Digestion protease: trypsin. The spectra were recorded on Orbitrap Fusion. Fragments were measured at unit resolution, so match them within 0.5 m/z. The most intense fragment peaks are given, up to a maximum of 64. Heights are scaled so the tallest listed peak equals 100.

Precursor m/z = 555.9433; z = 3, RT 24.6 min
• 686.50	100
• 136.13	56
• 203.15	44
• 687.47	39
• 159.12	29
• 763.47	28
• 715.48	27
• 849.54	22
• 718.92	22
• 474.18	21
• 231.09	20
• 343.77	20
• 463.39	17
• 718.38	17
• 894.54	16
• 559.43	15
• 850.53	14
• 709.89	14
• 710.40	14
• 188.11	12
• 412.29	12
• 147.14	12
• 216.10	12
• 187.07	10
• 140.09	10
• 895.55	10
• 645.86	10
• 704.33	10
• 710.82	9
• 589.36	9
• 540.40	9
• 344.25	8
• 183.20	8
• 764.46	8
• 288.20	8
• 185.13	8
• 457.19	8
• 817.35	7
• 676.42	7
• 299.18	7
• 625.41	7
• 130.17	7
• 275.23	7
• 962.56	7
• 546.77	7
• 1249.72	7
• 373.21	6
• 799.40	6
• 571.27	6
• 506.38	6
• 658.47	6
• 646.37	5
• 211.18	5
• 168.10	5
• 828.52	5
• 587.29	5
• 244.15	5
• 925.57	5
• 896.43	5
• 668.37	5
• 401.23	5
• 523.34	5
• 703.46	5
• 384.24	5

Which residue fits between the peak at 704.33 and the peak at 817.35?
The peaks are 113.02 apart, matching leucine or isoleucine (L/I) with residue mass 113.08.

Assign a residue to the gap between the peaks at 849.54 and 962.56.
That is a gap of 113.02, so it matches leucine or isoleucine (L/I) (residue mass 113.08).

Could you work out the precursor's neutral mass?
1664.808 Da, from (m/z − 1.00728) × 3.

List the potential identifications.
TEWGDDLYPSNLKK (0.99)

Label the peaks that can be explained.
  147.14 y1
  275.23 y2
  589.36 y5
  686.50 y6
  343.77 y6++
  849.54 y7
  962.56 y8
  1249.72 y11
  625.41 y11++
  718.38 y12++
  231.09 b2
  474.18 b4
  704.33 b6
  817.35 b7
  130.17 y1-NH3
  668.37 y6-H2O
  571.27 b5-H2O
  799.40 b7-H2O
  203.15 a2
  136.13 immonium Y
  159.12 immonium W
  687.47 y6 isotope
  850.53 y7 isotope

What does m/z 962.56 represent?
m/z 962.56 is labelled y8, which refers to the last 8 residues (LYPSNLKK), charge 1+.

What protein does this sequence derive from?
Aspartate--tRNA(Asp/Asn) ligase (aspS, A9A1D2), residues 304 to 317.

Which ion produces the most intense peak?
m/z 686.50 is identified as y6, representing the last 6 residues (PSNLKK), charge 1+.